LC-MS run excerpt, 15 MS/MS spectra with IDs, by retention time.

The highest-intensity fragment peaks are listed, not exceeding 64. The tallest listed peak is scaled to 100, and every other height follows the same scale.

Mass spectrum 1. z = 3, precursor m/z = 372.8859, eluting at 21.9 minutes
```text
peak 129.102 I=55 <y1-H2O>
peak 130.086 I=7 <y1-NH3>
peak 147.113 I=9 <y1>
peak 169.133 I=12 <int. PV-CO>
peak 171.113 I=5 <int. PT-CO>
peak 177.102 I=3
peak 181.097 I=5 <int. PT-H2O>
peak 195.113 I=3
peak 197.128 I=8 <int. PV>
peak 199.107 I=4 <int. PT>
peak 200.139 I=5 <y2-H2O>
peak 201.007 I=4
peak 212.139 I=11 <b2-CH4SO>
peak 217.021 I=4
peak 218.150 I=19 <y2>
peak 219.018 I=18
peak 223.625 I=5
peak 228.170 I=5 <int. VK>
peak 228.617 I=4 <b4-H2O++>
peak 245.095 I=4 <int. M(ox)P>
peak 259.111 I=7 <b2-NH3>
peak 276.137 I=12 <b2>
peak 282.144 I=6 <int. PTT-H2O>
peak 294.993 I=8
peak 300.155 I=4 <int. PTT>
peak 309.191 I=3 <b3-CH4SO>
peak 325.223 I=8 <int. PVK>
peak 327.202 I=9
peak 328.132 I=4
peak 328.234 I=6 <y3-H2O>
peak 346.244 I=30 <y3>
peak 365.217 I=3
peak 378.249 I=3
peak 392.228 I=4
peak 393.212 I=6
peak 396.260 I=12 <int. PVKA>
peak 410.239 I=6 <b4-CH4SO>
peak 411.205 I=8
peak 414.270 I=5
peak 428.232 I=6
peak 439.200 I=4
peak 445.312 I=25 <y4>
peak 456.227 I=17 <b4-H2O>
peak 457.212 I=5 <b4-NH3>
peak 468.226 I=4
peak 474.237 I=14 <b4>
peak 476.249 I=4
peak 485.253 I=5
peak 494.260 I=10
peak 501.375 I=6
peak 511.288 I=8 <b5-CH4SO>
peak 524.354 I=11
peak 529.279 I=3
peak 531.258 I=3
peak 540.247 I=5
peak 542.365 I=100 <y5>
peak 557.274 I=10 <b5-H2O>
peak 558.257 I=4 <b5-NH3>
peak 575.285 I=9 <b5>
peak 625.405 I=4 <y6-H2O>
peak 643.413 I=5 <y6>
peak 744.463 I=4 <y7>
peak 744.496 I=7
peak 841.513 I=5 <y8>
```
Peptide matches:
1. KM(ox)PTTPVKAK (99%)
PTMs: oxidation on M2
Elemental formula: C49H89N13O14S
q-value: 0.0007
Source protein: TBC1 domain family member 22A (TBC1D22A, Q8WUA7)
Protein's organism: Homo sapiens

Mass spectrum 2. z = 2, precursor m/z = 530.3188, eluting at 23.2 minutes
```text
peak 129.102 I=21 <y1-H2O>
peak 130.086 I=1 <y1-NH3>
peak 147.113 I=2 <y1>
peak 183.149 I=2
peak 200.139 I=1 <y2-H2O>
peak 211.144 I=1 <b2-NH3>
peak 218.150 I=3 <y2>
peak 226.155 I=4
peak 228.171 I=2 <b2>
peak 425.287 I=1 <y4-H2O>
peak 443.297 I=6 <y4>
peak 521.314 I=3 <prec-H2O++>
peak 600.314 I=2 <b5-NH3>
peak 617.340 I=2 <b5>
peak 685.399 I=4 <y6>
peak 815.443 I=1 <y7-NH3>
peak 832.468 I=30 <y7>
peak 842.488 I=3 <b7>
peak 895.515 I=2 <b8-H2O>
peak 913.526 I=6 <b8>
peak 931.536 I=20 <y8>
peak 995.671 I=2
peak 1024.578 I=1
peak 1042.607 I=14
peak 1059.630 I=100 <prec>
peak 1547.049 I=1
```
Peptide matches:
1. KVFNQPKAK (99%)
PTMs: none
Elemental formula: C49H82N14O12
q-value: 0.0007
Source protein: Cytoskeleton-associated protein 5 (CKAP5, Q14008)
Protein's organism: Homo sapiens

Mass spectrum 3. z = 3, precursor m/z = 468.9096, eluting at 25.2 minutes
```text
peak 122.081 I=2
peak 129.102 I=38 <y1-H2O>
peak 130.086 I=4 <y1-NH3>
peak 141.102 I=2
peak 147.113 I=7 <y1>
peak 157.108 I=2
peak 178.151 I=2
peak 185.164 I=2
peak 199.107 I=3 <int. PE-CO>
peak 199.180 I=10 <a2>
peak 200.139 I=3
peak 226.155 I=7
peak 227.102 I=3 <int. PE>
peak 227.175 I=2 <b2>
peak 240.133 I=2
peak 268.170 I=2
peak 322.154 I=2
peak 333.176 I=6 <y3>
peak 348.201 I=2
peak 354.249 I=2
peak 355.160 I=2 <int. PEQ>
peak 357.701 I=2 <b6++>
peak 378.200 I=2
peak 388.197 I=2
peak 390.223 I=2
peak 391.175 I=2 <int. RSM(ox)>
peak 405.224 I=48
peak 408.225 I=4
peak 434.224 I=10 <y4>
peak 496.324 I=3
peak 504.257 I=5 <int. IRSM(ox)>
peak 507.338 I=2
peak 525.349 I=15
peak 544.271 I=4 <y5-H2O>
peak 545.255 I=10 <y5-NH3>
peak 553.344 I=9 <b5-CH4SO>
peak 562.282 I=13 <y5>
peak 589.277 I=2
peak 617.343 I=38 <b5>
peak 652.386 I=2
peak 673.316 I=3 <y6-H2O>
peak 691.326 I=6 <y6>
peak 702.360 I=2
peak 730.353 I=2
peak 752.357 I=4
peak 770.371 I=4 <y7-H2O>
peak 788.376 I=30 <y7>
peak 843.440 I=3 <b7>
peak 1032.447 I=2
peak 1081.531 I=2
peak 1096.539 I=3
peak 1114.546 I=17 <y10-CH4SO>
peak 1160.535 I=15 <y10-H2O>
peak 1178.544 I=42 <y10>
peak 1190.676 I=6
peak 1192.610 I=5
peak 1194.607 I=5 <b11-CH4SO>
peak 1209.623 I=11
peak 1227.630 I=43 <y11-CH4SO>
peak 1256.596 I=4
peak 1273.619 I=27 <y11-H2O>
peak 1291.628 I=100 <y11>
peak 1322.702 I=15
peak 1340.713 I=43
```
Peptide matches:
1. IIRSM(ox)PEQTGEK (99%)
PTMs: oxidation on M5
Elemental formula: C58H101N17O21S
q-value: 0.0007
Source protein: Large ribosomal subunit protein eL30 (RPL30, P62888)
Protein's organism: Homo sapiens

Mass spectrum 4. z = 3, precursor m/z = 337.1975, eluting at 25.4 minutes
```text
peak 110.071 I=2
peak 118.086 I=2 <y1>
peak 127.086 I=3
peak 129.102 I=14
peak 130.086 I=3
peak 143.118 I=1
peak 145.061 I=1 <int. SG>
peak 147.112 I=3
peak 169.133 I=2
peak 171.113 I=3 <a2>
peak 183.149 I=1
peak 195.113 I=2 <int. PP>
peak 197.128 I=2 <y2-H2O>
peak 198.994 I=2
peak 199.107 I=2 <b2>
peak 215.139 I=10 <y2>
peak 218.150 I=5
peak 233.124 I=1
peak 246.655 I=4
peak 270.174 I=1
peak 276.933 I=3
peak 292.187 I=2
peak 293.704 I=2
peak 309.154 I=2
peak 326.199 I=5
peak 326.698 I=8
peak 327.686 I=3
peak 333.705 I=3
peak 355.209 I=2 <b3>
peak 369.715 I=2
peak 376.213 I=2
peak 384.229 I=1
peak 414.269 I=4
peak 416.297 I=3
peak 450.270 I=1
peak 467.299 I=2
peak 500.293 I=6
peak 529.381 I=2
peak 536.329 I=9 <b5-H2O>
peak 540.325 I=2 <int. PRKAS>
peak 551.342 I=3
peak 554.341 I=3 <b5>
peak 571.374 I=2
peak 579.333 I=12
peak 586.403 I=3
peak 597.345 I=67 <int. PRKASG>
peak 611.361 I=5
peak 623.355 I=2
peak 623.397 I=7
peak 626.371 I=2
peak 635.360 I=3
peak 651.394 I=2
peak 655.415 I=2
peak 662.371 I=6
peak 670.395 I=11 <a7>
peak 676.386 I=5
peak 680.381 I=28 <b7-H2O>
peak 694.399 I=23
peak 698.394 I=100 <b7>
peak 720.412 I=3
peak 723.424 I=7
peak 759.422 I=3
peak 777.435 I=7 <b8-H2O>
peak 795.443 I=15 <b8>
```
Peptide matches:
1. TPRKASGPPV (99%)
PTMs: none
Elemental formula: C44H76N14O13
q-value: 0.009
Source protein: Histone H1.2 (H1-2, P16403)
Protein's organism: Homo sapiens

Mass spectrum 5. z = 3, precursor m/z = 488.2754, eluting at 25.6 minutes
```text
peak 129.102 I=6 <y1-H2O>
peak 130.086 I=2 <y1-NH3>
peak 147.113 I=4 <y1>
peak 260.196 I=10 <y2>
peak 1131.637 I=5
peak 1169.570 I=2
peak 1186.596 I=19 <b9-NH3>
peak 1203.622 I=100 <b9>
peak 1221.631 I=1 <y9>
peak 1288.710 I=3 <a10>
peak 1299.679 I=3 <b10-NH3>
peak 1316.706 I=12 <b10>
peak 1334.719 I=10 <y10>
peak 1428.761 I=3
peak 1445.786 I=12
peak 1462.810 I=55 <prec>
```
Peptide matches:
1. KIREQNRYDLK (90%)
PTMs: none
Elemental formula: C63H107N21O19
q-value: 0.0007
Source protein: Gamma-adducin (ADD3, Q9UEY8)
Protein's organism: Homo sapiens

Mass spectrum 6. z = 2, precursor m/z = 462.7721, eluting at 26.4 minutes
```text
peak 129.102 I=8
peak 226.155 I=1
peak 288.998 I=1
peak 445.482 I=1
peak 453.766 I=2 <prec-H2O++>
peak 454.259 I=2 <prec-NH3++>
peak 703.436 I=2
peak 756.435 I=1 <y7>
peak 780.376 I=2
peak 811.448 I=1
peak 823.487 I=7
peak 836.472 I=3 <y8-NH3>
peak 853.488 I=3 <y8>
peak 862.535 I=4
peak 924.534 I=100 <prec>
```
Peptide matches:
1. APRRPGIGT (90%)
PTMs: none
Elemental formula: C39H69N15O11
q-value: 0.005
Source protein: Protein argonaute-1 (AGO1, Q9UL18)
Protein's organism: Homo sapiens

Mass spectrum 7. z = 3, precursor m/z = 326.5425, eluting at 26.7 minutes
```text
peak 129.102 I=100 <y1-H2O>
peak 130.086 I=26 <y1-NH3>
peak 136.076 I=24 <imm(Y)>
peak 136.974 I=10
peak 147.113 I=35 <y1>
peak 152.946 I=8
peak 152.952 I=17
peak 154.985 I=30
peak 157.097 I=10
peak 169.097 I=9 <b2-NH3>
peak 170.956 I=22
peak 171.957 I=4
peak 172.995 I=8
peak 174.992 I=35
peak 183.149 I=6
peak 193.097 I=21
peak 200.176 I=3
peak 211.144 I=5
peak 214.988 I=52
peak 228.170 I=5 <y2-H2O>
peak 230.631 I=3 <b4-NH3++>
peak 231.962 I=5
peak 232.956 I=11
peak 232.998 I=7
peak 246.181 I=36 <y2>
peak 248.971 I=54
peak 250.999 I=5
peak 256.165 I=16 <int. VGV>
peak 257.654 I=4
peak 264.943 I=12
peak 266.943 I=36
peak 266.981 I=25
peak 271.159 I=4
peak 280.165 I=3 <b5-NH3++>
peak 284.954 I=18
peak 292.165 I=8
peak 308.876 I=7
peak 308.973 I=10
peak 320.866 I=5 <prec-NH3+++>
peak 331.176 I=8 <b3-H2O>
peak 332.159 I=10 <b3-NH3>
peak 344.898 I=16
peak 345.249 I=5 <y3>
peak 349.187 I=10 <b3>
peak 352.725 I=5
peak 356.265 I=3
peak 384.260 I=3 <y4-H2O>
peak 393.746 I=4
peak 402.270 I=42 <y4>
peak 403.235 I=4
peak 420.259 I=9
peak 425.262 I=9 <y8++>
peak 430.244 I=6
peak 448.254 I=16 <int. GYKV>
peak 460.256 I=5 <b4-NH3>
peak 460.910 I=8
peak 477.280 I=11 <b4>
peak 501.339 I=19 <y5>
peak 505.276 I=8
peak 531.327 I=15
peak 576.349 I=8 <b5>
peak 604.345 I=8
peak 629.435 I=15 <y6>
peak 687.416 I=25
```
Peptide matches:
1. KGYKVGVVK (99%)
PTMs: none
Elemental formula: C46H80N12O11
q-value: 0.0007
Source protein: DNA mismatch repair protein Msh3 (MSH3, P20585)
Protein's organism: Homo sapiens

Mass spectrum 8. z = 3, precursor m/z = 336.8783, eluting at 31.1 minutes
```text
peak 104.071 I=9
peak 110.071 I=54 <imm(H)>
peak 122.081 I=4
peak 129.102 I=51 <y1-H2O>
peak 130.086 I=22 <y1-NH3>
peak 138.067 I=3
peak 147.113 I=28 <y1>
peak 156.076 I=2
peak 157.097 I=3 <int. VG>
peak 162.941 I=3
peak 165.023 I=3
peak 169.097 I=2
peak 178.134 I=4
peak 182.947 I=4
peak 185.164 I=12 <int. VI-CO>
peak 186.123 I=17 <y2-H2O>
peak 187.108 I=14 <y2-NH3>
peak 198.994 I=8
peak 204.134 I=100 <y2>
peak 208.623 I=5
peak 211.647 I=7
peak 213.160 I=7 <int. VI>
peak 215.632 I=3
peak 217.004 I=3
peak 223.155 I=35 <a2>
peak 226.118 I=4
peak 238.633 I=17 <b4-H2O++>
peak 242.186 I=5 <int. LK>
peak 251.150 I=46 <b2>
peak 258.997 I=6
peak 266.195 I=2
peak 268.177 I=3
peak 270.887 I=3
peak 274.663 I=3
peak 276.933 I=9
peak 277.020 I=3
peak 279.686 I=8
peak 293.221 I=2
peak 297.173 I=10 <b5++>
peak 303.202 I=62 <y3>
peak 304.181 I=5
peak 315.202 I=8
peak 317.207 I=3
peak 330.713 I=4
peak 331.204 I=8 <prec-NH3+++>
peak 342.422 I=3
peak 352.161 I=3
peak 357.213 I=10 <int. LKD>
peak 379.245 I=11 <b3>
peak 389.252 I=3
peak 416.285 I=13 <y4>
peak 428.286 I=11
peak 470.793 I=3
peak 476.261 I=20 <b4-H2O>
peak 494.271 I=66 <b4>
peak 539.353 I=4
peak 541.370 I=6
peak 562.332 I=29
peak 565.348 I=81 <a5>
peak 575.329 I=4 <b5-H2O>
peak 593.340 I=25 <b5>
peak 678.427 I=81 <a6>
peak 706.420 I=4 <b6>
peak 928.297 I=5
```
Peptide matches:
1. HLKDVIVGK (99%)
PTMs: none
Elemental formula: C46H81N13O12
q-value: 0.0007

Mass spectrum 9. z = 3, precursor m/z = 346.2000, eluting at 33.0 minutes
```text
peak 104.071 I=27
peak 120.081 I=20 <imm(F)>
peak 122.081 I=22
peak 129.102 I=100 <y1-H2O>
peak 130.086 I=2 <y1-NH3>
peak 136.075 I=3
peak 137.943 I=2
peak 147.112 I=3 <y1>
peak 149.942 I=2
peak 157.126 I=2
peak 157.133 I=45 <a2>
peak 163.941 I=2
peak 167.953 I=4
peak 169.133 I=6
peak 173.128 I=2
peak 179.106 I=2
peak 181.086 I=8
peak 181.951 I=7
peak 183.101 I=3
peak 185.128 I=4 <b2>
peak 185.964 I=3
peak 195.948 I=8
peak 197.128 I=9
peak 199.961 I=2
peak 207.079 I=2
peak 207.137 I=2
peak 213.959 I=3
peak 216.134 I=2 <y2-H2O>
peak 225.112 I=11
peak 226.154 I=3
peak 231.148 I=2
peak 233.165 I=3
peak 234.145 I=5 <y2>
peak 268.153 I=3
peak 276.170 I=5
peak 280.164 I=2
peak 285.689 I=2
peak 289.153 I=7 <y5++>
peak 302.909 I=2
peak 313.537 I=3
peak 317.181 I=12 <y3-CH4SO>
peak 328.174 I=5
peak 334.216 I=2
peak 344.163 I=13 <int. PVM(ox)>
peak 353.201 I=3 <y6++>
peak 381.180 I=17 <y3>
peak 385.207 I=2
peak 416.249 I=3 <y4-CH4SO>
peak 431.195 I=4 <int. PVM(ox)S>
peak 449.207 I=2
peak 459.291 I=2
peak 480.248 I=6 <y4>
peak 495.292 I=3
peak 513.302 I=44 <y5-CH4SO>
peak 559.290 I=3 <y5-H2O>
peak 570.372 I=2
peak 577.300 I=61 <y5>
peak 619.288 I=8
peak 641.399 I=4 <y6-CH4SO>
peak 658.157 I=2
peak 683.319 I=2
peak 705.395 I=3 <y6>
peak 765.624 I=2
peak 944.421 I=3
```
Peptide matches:
1. AIFKPVM(ox)SK (99%)
PTMs: oxidation on M7
Elemental formula: C48H81N11O12S
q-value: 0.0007
Source protein: Histone deacetylase 1 (HDAC1, Q13547)
Protein's organism: Homo sapiens

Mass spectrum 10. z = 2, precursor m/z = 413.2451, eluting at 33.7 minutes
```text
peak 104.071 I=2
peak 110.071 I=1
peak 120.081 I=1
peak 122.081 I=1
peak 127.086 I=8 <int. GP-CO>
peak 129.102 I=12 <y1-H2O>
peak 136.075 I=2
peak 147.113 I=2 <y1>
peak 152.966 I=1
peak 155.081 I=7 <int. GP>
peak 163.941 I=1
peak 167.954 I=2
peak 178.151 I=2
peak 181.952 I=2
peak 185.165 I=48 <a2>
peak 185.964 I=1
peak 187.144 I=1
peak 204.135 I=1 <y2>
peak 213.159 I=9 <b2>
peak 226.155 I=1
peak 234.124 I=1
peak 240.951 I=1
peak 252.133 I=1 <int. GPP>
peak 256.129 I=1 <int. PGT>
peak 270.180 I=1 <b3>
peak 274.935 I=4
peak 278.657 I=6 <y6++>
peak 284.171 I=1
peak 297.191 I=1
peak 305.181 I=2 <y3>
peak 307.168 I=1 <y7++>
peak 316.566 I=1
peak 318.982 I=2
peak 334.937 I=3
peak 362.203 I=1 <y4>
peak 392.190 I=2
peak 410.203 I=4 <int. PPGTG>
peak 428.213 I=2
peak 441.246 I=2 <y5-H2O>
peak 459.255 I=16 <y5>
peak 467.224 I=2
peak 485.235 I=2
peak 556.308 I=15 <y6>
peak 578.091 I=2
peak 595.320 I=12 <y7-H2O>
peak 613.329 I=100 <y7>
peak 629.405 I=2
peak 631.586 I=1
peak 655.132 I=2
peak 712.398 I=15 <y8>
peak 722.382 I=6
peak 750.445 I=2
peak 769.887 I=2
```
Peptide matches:
1. LVGPPGTGK (99%)
PTMs: none
Elemental formula: C37H64N10O11
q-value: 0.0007
Source protein: ATP-dependent zinc metalloprotease YME1L1 (YME1L1, Q96TA2)
Protein's organism: Homo sapiens

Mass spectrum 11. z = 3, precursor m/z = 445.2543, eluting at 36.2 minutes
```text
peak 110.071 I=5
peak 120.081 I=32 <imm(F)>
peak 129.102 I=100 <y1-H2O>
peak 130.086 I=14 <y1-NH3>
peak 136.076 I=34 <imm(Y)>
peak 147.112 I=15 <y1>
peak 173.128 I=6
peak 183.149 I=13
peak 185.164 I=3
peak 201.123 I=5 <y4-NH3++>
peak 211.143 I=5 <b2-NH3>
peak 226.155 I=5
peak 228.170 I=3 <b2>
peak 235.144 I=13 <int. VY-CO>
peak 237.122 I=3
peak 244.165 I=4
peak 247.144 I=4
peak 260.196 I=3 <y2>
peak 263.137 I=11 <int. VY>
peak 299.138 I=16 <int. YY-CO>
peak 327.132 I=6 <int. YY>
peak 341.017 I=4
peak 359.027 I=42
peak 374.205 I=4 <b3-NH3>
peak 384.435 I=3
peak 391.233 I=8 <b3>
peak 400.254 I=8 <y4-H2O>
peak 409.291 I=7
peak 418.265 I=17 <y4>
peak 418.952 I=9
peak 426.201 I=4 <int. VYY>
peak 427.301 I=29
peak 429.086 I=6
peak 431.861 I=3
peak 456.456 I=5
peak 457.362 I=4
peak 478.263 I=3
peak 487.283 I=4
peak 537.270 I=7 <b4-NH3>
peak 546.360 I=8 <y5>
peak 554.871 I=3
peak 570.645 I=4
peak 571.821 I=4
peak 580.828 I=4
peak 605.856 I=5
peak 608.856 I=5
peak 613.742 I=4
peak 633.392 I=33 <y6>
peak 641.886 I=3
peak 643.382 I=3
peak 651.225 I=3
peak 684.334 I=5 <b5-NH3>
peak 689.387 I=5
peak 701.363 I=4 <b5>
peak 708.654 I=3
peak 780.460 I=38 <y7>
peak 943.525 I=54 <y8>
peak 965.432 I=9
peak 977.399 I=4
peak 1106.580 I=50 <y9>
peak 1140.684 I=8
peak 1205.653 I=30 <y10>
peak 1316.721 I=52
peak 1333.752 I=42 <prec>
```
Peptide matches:
1. KVYYFSKGTLK (99%)
PTMs: none
Elemental formula: C65H100N14O16
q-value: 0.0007
Source protein: Replication protein A 70 kDa DNA-binding subunit (RPA1, P27694)
Protein's organism: Homo sapiens

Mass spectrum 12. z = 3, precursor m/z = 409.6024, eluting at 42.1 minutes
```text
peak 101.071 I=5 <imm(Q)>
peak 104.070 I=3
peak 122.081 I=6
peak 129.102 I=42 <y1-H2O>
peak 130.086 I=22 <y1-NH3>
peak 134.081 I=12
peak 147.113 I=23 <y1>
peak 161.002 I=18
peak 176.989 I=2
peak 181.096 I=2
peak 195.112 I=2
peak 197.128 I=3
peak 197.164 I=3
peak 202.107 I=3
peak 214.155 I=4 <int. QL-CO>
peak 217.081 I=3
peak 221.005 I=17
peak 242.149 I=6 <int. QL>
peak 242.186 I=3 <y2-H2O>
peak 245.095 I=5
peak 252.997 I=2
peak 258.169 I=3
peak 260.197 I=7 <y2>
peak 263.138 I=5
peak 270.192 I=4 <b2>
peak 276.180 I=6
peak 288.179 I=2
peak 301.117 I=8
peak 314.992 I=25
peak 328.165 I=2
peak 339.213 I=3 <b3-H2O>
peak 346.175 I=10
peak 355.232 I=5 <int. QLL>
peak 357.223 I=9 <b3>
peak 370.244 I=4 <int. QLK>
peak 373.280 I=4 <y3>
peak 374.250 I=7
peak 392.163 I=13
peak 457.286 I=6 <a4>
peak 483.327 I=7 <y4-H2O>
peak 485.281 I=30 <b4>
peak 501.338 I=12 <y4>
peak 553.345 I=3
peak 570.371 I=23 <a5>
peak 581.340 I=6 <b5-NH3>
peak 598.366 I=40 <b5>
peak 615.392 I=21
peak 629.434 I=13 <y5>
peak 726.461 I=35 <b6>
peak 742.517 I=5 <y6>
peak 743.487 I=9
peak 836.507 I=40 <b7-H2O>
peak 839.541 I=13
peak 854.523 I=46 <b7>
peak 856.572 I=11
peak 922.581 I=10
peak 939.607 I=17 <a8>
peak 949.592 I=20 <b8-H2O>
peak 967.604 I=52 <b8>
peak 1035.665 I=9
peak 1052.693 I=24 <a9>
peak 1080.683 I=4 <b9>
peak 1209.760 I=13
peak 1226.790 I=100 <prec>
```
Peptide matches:
1. RLSQLKQLLK (99%)
PTMs: none
Elemental formula: C55H103N17O14
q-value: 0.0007
Source protein: Coiled-coil domain-containing protein 124 (CCDC124, Q96CT7)
Protein's organism: Homo sapiens

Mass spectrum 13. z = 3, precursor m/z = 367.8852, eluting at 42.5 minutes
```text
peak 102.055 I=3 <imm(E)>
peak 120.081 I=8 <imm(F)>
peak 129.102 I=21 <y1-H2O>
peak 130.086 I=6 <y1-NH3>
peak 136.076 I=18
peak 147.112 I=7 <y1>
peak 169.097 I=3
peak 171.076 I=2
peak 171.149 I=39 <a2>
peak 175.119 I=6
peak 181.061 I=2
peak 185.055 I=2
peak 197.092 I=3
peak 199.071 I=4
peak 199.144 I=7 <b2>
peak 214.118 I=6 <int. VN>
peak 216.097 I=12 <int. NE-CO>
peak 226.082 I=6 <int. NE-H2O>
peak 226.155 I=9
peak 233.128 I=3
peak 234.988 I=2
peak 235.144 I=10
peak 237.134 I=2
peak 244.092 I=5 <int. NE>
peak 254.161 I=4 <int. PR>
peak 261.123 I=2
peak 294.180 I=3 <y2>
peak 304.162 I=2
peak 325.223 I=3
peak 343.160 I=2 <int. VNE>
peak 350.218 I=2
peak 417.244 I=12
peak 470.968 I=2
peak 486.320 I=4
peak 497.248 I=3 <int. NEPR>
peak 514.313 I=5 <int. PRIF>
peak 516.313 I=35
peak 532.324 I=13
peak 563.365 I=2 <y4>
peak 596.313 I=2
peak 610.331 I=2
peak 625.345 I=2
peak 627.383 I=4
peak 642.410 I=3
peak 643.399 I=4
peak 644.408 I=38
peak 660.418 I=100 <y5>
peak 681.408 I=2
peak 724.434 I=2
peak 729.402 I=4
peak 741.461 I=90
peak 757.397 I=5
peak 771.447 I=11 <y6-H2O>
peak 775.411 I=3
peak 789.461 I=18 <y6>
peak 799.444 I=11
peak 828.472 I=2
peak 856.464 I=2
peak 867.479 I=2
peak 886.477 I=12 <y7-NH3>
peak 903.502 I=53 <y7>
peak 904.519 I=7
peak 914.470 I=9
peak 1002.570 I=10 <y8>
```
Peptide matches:
1. VVNEPRIFK (99%)
PTMs: none
Elemental formula: C51H84N14O13
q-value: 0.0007
Source protein: Alpha-tocopherol transfer protein-like (TTPAL, Q9BTX7)
Protein's organism: Homo sapiens

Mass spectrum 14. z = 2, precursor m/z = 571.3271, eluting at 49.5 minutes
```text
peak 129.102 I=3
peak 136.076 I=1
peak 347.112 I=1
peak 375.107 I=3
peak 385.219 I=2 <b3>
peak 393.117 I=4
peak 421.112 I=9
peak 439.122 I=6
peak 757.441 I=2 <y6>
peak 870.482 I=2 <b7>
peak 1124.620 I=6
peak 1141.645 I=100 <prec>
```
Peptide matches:
1. RLDQPFIPR (90%)
PTMs: none
Elemental formula: C52H84N16O13
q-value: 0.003
Source protein: Kinesin-like protein KIF18B (KIF18B, Q86Y91)
Protein's organism: Homo sapiens

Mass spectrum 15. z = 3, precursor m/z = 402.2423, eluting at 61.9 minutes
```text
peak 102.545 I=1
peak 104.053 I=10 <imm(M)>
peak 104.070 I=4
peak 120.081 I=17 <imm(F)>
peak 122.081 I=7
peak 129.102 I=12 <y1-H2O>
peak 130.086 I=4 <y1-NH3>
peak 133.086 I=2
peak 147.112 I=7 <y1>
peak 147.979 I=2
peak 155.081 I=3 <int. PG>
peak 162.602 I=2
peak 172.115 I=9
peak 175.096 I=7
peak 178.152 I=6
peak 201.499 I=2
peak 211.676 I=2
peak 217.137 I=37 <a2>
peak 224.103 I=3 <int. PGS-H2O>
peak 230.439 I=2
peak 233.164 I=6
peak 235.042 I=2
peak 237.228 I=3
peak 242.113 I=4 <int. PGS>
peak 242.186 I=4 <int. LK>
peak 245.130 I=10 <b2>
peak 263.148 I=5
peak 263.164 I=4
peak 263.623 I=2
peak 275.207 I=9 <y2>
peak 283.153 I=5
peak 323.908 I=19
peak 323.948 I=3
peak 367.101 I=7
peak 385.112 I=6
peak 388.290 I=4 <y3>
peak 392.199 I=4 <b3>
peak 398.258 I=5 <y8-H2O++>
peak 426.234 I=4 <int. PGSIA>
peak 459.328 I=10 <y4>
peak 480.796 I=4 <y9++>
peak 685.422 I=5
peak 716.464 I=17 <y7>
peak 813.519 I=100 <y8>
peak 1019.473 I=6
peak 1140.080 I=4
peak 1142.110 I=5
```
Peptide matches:
1. MLFPGSIALKK (99%)
PTMs: none
Elemental formula: C57H97N13O13S
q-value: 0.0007
Source protein: Microtubule-associated protein RP/EB family member 1 (MAPRE1, Q15691)
Protein's organism: Homo sapiens

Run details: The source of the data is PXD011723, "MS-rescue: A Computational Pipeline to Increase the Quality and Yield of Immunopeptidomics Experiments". The sample originates from Homo sapiens. Peptides analyzed as is, no protease digest. Data acquired on Orbitrap Fusion Lumos.